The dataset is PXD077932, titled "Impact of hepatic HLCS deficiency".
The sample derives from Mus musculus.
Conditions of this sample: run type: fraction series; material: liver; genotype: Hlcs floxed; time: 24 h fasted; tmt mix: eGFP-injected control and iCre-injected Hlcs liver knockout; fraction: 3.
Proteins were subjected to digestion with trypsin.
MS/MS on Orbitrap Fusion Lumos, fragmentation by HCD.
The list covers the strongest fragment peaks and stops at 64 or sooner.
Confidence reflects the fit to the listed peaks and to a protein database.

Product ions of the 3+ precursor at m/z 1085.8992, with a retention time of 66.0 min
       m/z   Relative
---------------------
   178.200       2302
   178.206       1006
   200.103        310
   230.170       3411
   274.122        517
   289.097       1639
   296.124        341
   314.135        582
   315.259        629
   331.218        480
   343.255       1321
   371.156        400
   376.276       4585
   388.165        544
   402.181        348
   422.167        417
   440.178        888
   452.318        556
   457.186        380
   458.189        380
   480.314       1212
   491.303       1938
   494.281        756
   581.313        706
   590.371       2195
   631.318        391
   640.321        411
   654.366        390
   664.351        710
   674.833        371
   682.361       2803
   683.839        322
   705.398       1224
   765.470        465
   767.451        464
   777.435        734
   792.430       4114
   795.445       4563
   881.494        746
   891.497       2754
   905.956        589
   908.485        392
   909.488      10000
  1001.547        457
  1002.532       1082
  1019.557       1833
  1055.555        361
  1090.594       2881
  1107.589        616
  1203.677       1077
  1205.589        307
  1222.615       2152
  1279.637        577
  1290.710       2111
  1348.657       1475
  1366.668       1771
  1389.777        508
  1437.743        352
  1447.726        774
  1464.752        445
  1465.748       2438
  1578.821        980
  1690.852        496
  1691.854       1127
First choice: [TMT6plex]-TYSTINPTDGSVIC[Carbamidomethyl]QVSLAQVSDVDK[TMT6plex]
Posterior probability: 99%
Could also be: none
Chemical formula: C134[13C]8H233N33[15N]2O49S; Error: +0.4 ppm; Bond coverage: 23 of 25; Residues the ladder does not order: P7-T8, C14-Q15
Fragment annotation: int AQ at 200.10 | whole tag at 230.17 | int IC[Carbamidomethyl] at 274.12 | int C[Carbamidomethyl]Q at 289.10 | int PTD-H2O at 296.12 | int PTD at 314.14 | b1 at 331.22 | int PTDG at 371.16 | y1 at 376.28 | int C[Carbamidomethyl]QV at 388.17 | int IC[Carbamidomethyl]Q at 402.18 | int PTDGS at 458.19 | y2 at 491.30 | b2 at 494.28 | b3 at 581.31 | y3 at 590.37 | a4 at 654.37 | b4-H2O at 664.35 | b4 at 682.36 | y4 at 705.40 | a5 at 767.45 | b5-H2O at 777.44 | y5 at 792.43 | b5 at 795.45 | a6 at 881.49 | y6 at 891.50 | b6 at 909.49 | y7-H2O at 1001.55 | y7-NH3 at 1002.53 | y7 at 1019.56 | y8 at 1090.59 | b8 at 1107.59 | y9 at 1203.68 | b9-NH3 at 1205.59 | b9 at 1222.62 | b10 at 1279.64 | y10 at 1290.71 | b11-H2O at 1348.66 | b11 at 1366.67 | y11 at 1389.78 | a12 at 1437.74 | b12-H2O at 1447.73 | b12 at 1465.75 | b13 at 1578.82